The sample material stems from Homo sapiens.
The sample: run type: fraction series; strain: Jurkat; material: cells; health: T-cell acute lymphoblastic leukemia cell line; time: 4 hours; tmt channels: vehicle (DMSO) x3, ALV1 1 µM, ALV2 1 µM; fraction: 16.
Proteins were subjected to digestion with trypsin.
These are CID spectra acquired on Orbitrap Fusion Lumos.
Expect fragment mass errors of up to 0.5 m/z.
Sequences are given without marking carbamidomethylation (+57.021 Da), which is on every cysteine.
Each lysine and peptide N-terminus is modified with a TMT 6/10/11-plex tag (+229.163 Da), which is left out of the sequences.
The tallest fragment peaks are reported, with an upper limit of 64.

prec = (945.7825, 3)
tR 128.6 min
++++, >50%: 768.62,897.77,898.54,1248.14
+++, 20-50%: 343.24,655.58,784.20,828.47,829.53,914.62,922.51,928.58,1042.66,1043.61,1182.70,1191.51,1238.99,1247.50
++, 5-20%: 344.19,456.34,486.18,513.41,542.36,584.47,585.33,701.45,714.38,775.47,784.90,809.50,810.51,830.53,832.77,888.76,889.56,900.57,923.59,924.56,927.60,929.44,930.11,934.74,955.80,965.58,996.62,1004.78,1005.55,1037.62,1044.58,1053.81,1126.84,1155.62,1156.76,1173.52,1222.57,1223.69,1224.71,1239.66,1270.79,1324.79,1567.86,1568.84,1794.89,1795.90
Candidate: EFN(deam)GMINGETNENIDVNEELPAR (0.90)
Modified residues: deamidation on N3 | Precursor mass error: +0.9 ppm | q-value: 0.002 | Species: Homo sapiens | Precursor neutral mass: 2834.326 Da
Peaks accounted for: 343.24 y3+ | 456.34 y4+ | 714.38 y6+ | 828.47 y7+ | 927.60 y8+ | 1042.66 y9+ | 1155.62 y10+ | 900.57 y16++ | 1238.99 y22++ | 809.50 b5+ | 922.51 b6+ | 1222.57 b9+ | 784.20 b12++ | 897.77 b14++ | 1004.78 b16++ | 1247.50 b20++ | 810.51 y7-H2O+ | 1156.76 y21-H2O++ | 829.53 y7+ 13C | 923.59 b6+ 13C | 1043.61 y9+ 13C | 1223.69 b9+ 13C